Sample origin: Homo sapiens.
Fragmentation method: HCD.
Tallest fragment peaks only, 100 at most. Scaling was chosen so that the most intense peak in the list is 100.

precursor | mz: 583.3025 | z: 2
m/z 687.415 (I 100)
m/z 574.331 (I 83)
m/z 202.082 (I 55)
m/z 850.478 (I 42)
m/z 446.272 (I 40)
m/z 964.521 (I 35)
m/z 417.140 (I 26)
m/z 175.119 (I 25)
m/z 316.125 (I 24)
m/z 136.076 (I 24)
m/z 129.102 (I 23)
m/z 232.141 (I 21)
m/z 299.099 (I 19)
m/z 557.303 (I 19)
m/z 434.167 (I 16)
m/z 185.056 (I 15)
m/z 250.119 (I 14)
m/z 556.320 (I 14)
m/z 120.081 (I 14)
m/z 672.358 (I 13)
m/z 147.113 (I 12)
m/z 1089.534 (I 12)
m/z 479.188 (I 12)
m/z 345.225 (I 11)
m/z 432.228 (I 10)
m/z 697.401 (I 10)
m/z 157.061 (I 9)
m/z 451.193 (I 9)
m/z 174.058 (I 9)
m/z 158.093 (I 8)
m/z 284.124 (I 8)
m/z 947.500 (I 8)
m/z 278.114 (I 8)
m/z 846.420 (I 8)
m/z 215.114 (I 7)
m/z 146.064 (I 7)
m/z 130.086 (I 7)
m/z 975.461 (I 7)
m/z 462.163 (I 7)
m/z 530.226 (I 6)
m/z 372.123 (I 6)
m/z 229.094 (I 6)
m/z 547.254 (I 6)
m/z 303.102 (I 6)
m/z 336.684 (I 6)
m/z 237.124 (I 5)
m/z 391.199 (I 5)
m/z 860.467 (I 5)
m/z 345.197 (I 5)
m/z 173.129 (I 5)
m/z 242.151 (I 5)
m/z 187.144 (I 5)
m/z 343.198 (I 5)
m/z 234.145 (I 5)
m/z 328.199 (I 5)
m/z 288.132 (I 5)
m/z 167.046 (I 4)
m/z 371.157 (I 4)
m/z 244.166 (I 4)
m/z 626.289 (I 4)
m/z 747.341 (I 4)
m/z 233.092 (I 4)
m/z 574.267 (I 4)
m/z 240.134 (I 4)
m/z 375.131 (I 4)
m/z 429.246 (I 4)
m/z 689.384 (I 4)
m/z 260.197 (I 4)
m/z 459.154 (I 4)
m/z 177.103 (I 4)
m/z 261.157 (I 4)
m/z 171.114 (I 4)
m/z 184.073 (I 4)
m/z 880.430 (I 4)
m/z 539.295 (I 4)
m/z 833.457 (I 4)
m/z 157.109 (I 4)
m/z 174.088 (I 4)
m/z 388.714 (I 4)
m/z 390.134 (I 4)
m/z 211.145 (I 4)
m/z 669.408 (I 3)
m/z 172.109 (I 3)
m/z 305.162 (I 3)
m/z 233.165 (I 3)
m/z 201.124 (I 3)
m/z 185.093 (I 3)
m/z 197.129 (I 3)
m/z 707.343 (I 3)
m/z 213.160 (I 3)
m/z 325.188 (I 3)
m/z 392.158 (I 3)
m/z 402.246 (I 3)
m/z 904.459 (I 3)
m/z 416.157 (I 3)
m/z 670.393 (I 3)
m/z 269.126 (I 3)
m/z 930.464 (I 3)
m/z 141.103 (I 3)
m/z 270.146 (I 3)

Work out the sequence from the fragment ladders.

Precursor at m/z 583.3025 and 2+, hence neutral mass 1164.590 Da.

y ladder, starting at 19.018 for water plus a proton, read from the C-terminus:
y1 175.119: +156.101 = R
y2 232.141: +57.022 = G
y3 345.225: +113.084 = L/I
y4 446.272: +101.047 = T
y5 574.331: +128.059 = Q
y6 687.415: +113.084 = L/I
y7 850.478: +163.063 = Y
y8 964.521: +114.043 = N
Final y -> MH+: 201.08 = a gap consistent with N + S

In the b series, reading runs from the N-terminus and begins at a proton (1.007):
b2 202.082: +201.075 = a gap consistent with N + S
b3 316.125: +114.043 = N
b4 479.188: +163.063 = Y

Together the steps give [gap 201.075]NYLQTLGR, with each open stretch written as its mass. L = Leu or Ile.

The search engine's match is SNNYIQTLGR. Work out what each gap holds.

SN weighs 201.075, for the gap of 201.075.
Peptide mass: 1164.589 Da (calculated).

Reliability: very strong
Interpreted peaks:
136.076 → imm(Y)
157.109 → y(1)-H2O
158.093 → y(1)-NH3
171.114 → int(LG)
174.088 → a(2)
175.119 → y(1)
184.073 → b(2)-H2O
185.056 → b(2)-NH3
202.082 → b(2)
215.114 → y(2)-NH3
229.094 → int(NN)
232.141 → y(2)
242.151 → int(IQ)
250.119 → int(NY-CO)
278.114 → int(NY)
288.132 → a(3)
299.099 → b(3)-NH3
316.125 → b(3)
325.188 → int(IQT-H2O)
328.199 → y(3)-NH3
343.198 → int(IQT)
345.225 → y(3)
391.199 → int(NYI)
392.158 → int(NNY)
429.246 → y(4)-NH3
446.272 → y(4)
451.193 → a(4)
462.163 → b(4)-NH3
479.188 → b(4)
556.320 → y(5)-H2O
557.303 → y(5)-NH3
574.267 → b(5)-H2O
574.331 → y(5)
669.408 → y(6)-H2O
670.393 → y(6)-NH3
687.415 → y(6)
833.457 → y(7)-NH3
850.478 → y(7)
947.500 → y(8)-NH3
964.521 → y(8)